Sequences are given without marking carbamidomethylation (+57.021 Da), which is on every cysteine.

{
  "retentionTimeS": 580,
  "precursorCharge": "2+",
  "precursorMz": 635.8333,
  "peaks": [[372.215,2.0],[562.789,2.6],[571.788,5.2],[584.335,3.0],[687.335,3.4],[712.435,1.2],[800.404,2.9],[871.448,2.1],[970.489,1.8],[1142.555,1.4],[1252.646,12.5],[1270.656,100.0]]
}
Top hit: KGDVAIKDCHK, confident
Modifications: only the fixed ones
Calculated monoisotopic mass: 1269.6500 Da
Share of listed intensity explained: 88%
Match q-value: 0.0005
What each peak is:
m/z 1270.656: precursor
m/z 571.788: y10^2+
m/z 687.335: y5
m/z 584.335: b6
m/z 800.404: y6
m/z 562.789: b10^2+
m/z 871.448: y7
m/z 1142.555: y10
m/z 712.435: b7

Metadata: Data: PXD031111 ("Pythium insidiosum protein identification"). Organism(s): Pythium sp. PV So7. Sample conditions: strain: Pi-S; material: cell-free culture filtrate; medium: Sabouraud dextrose broth; time: 7 days; treatment: 37 °C (body temperature). Enzymatic digestion was performed using trypsin. Acquisition instrument: Bruker Daltonics micrOTOF series.